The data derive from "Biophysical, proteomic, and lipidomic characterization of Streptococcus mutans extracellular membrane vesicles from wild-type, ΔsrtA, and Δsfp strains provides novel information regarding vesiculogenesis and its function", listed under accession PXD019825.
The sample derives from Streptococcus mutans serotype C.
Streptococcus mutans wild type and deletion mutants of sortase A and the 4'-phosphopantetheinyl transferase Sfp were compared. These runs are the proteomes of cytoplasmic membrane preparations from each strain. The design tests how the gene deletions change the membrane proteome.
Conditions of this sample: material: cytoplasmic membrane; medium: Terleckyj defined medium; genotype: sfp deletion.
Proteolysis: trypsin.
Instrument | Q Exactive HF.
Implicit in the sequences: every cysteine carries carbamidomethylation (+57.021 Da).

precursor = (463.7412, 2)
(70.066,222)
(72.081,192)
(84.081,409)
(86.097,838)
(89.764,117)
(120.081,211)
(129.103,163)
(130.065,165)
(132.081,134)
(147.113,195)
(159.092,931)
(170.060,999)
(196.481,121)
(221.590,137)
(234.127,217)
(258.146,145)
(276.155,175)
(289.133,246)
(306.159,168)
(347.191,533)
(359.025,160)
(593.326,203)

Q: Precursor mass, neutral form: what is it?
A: 925.468 Da = 2 × (m/z − 1.00728).

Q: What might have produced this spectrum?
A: WFFVAEK (confidence 0.99)

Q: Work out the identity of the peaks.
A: 147.113 (y1); 276.155 (y2); 347.191 (y3); 593.326 (y5); 129.103 (y1-H2O); 258.146 (y2-H2O); 306.159 (a2); 72.081 (immonium V); 84.081 (immonium K-NH3); 120.081 (immonium F); 159.092 (immonium W)

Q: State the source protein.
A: Class I SAM-dependent methyltransferase (IGS65_009400, A0AAX1K2L8), residues 259 to 265.

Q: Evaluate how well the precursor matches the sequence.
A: Theoretical m/z = 463.7422, thus error = -2.1 ppm.

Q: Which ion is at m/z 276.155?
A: The peak at m/z 276.155 belongs to y2, i.e. the last 2 residues (EK), charge 1+.